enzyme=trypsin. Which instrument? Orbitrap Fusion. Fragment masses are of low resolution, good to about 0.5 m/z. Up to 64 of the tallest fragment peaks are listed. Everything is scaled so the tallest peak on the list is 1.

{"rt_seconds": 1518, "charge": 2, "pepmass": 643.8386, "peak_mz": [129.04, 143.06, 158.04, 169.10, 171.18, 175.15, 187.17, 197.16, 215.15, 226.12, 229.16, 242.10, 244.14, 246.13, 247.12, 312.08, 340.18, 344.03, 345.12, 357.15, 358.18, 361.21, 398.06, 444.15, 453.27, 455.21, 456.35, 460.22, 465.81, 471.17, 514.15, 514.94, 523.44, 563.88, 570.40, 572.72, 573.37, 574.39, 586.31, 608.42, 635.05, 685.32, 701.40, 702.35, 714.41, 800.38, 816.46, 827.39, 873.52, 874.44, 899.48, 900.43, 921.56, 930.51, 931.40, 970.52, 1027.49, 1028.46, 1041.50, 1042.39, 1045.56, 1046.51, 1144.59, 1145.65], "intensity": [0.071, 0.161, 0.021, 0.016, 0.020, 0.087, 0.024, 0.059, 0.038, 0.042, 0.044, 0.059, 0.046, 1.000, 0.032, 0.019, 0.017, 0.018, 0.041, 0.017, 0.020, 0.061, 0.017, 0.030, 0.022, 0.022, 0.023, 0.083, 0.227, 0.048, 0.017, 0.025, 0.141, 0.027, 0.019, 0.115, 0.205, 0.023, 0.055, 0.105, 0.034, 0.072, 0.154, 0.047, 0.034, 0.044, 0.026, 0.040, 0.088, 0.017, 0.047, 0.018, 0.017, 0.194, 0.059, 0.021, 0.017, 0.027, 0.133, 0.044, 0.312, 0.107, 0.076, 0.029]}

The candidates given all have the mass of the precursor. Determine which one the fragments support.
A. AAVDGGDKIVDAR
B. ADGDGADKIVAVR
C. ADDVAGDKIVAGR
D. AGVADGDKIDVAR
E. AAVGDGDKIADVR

AAVDGGDKIVDAR, choice A.

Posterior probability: 99%
Matched peaks: [(143.06, "b2"), (158.04, "y1-17"), (175.15, "y1"), (229.16, "y2-17"), (242.10, "b3"), (246.13, "y2"), (357.15, "b4"), (361.21, "y3"), (453.27, "b6-18"), (460.22, "y4"), (465.81, "y9^2+"), (471.17, "b6"), (523.44, "y10^2+"), (572.72, "y11^2+"), (573.37, "y5"), (574.39, "y5 isotope"), (586.31, "b7"), (608.42, "y12^2+"), (701.40, "y6"), (702.35, "y6 isotope"), (714.41, "b8"), (816.46, "y7"), (827.39, "b9"), (873.52, "y8"), (874.44, "y8 isotope"), (930.51, "y9"), (931.40, "y9 isotope"), (1027.49, "y10-18"), (1028.46, "y10-17"), (1041.50, "b11"), (1042.39, "b11 isotope"), (1045.56, "y10"), (1046.51, "y10 isotope"), (1144.59, "y11"), (1145.65, "y11 isotope")]